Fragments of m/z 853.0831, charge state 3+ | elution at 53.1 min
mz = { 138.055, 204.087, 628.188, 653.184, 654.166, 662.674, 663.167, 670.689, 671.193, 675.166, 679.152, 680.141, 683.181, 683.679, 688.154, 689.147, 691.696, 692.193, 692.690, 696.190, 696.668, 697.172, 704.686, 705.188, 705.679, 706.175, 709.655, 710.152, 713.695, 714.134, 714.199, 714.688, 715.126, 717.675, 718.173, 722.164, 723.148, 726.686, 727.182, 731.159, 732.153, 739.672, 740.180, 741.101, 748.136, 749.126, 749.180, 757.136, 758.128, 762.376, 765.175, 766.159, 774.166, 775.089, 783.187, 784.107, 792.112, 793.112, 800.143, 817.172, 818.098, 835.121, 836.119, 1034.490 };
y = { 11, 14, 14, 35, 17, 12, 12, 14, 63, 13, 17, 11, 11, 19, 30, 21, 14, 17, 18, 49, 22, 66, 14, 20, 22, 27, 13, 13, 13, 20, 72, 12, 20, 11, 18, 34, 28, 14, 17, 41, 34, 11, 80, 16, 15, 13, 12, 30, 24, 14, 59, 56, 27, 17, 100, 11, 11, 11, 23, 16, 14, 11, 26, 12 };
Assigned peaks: {"y16++": 762.376, "b9+": 1034.490}
What it could be: {"NEGHEEKPLPPAQSQTQEGGPAAGK": 0.60}
Measured neutral mass: 2556.227 Da

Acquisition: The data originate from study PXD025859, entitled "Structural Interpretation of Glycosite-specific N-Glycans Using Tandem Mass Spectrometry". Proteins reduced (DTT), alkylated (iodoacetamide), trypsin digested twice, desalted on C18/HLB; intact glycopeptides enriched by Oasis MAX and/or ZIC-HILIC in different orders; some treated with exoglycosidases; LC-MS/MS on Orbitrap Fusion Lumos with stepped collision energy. The sample: organism: Mus musculus; material: brain; treatment: untreated; extract: C18 desalting, MAX then HILIC glycopeptide enrichment. Digest: trypsin. Acquired on Orbitrap Fusion Lumos with HCD.